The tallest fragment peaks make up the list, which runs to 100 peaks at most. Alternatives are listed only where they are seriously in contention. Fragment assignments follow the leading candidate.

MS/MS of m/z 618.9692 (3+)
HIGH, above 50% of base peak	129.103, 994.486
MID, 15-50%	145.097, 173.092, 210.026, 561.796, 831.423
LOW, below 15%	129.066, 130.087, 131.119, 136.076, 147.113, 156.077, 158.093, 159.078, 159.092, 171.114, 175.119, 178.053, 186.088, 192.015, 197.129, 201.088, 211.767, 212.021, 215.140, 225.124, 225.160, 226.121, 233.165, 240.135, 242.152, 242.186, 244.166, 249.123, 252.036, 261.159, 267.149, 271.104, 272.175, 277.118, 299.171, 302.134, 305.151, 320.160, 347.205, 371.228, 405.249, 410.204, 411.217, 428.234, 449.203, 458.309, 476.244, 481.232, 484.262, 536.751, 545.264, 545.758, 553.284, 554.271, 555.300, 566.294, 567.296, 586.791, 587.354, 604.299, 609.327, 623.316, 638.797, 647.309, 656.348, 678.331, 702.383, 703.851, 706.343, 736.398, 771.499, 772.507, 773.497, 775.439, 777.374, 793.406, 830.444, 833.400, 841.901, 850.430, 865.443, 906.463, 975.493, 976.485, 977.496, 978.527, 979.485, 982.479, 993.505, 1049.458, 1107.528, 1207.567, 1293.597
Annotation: 175.12 y1+ +R, 347.21 y3+ +AT, 484.26 y4+ +H, 555.30 y5+ +A, 656.35 y6+ +T, 793.41 y7+ +H, 850.43 y8+ +G, 1107.53 y10+ +QE, 554.27 y10++, 1293.60 y11+ +W, 647.31 y11++, 703.85 y12++ +L, 841.90 y14++ +EF, 173.09 b2+ +TA, 302.13 b3+ +E, 449.20 b4+ +F, 158.09 y1-NH3+, 320.16 y6-NH3++, 833.40 y8-NH3+, 481.23 y9-H2O++, 545.26 y10-H2O++, 545.76 y10-NH3++, 638.80 y11-NH3++, 145.10 a2+, 159.09 Imm-W
Shortlist:
- TAEFLWQEGHTAHATR (confidence 0.99)
Modifications: none
Molecular formula: C82H119N25O25
Calculated monoisotopic mass: 1853.8809 Da
Error: +2.6 ppm
Intensity explained: 23%
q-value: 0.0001
Measured neutral mass: 1853.886 Da
Residues the ladder does not order: T1-A2, Q7-E8, A14-T15

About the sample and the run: The study compares short-read, long-read and hybrid metagenomic assemblies for gene and protein prediction. For one human fecal sample from a healthy volunteer, metatranscriptomic and metaproteomic data were used to check the metagenome-based protein predictions. The single metaproteomic run is searched against the predicted protein databases. Sample conditions: organism: human gut metagenome; material: feces; clinical group: healthy; extract: protein fraction from sequential DNA/RNA/protein extraction, in-gel tryptic digest. The proteins were cleaved with trypsin. MS instrument: Q Exactive HF.